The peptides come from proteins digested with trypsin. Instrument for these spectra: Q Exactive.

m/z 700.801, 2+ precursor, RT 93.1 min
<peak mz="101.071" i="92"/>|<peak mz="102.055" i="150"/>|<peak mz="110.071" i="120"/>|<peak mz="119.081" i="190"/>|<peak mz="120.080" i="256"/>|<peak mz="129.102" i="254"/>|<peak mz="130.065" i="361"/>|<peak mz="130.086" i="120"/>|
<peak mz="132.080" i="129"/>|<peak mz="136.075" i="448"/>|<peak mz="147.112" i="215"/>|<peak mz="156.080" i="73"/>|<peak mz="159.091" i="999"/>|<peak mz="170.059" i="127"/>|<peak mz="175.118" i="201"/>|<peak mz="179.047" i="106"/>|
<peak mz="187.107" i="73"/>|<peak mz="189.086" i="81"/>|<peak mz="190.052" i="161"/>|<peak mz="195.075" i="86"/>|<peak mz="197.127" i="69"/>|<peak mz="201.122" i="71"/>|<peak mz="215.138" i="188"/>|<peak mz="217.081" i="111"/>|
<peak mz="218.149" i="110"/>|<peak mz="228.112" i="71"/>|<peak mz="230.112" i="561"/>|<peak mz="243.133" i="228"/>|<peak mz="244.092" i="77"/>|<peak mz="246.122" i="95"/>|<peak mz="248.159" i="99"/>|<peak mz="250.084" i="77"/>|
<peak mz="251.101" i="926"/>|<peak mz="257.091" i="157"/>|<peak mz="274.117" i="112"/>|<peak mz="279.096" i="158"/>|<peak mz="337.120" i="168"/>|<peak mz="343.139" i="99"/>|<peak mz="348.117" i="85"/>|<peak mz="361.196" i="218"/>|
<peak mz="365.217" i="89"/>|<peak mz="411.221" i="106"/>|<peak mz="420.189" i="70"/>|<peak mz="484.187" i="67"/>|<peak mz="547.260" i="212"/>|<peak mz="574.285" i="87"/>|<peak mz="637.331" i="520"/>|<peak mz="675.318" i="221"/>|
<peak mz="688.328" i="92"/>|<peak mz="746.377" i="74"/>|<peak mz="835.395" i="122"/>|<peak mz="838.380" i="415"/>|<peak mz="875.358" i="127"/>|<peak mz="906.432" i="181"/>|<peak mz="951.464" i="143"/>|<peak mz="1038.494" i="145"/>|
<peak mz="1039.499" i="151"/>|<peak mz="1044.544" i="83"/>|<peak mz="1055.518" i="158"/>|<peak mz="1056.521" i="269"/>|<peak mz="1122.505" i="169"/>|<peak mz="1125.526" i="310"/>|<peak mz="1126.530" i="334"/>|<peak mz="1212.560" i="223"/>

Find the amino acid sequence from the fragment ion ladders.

The precursor ion (m/z 700.801, charge 2+) has a neutral mass of 1399.587 Da.

y ions, from the C-terminus, starting at water plus a proton (19.018):
y1 147.112: +128.094 = K
y2 248.159: +101.047 = T
y3 411.221: +163.062 = Y
y4 574.285: +163.064 = Y
y5 688.328: +114.043 = N
y6 835.395: +147.067 = F
y7 906.432: +71.037 = A
y9 1122.505: +216.073 = a mass that would fit D + T, or E + S
MH+ minus the last y ion: 278.09 = a mass that would fit D + Y, or F + M, or M + M(+15.99)

Combined: (278.09 Da)(216.073 Da)AFNYYTK. These steps give only the mass of each gap.

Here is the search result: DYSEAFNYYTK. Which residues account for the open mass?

278.09 = DY (calculated 278.090)
216.073 = SE (calculated 216.075)
Its calculated mass is 1399.593 Da, and the precursor gives 1399.587.

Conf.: firm, 99%
Peaks accounted for:
147.11  y1
248.16  y2
411.22  y3
574.29  y4
688.33  y5
835.40  y6
906.43  y7
1122.51  y9
279.10  b2
129.10  y1-18
130.09  y1-17
348.12  b3-18
251.10  a2
102.06  imm(E)
120.08  imm(F)
136.08  imm(Y)
Probably co-isolated: WSSSLYQGEWR, charge 2, m/z 699.83; its peaks: y1 175.12, b2 274.12, y2 361.20, y4 547.26, y5 675.32, y6 838.38, y7 951.46, y8 1038.49, y9 1125.53, y10 1212.56